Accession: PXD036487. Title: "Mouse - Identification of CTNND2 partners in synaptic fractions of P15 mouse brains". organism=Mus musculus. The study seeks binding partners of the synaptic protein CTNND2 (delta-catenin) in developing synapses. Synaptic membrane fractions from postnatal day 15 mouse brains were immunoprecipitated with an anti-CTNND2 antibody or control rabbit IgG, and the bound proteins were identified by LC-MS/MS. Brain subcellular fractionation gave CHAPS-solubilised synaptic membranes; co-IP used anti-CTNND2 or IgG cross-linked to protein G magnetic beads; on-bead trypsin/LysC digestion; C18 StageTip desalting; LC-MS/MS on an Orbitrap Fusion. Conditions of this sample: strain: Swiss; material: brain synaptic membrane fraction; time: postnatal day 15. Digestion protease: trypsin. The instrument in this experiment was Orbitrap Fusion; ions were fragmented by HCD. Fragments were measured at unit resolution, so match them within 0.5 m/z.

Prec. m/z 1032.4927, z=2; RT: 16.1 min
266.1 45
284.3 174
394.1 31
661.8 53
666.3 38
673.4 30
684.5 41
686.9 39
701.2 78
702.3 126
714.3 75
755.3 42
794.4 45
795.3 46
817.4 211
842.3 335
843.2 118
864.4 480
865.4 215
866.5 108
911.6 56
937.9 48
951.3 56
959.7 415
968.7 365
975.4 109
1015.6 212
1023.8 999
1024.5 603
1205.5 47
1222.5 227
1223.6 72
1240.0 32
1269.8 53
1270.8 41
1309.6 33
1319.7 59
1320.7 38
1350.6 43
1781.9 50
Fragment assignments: 284.3 -> y2 +HK, 755.3 -> y6, 1222.5 -> y10, 1350.6 -> y11 +Q, 714.3 -> b6, 842.3 -> b7 +Q, 1309.6 -> b11, 959.7 -> b16++, 266.1 -> y2-H2O, 394.1 -> y3-H2O, 1205.5 -> y10-NH3, 1023.8 -> p-H2O++, 843.2 -> b7 13C, 1223.6 -> y10 13C
Match: ARGNWEQPQNQNQTQHK
Certainty: strong
Lower-ranked matches: -
Modified residues: none
Mass error: +1.3 ppm
Explained intensity: 45%
Bonds covered: 5 of 16
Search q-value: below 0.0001
Observed mass: 2062.971 Da
Residues whose order the peaks leave open: A1-E6, P8-Q11, N12-Q15